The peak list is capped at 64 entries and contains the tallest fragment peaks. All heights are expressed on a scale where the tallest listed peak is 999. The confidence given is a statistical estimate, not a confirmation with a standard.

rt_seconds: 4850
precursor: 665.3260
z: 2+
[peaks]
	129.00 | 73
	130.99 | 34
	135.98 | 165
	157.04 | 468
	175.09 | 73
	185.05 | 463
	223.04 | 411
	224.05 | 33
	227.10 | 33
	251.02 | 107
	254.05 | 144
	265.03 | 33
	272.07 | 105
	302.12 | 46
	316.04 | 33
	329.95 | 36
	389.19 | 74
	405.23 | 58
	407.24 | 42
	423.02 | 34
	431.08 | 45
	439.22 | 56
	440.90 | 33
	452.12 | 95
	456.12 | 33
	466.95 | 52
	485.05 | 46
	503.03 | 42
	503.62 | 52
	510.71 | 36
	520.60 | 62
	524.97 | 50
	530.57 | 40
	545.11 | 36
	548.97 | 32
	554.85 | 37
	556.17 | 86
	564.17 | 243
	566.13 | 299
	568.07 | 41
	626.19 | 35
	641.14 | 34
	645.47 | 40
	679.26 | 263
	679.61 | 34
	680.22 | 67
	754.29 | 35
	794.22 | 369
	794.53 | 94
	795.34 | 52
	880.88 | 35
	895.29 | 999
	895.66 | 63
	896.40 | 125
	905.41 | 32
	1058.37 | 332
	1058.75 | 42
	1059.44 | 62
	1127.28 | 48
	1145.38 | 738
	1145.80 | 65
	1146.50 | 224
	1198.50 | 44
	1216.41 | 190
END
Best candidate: LASYTDLNNYR
Certainty: secure, 99%
Runners-up: -
Formula: C58H88N16O20 | Calculated mass: 1328.6361 Da | Error: +1.0 ppm | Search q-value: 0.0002 | Observed mass: 1328.637 Da | Order taken from the database: N9-Y10
Marked peaks:
* 895.29 = y7+
* 1145.38 = y9+
* 157.04 = a2+
* 185.05 = b2+
* 794.22 = y6+
* 1058.37 = y8+
* 566.13 = y4+
* 679.26 = y5+
* 564.17 = y9-H2O++
* 1216.41 = y10+
* 135.98 = Imm-Y
* 254.05 = b3-H2O+
* 272.07 = b3+
* 452.12 = y3+
* 175.09 = y1+
* 1198.50 = y10-H2O+
* 407.24 = a4+

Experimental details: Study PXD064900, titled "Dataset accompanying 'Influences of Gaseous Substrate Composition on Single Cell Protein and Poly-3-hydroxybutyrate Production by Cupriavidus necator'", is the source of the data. The biological material was derived from Cupriavidus necator H16. The sample: strain: H16 (ATCC 17699); material: cell pellet; medium: defined minimal medium DSM 55 modified. Enzyme used for proteolysis: trypsin. The instrument in this experiment was Orbitrap Fusion Lumos. Fragment m/z values are accurate only to about 0.5.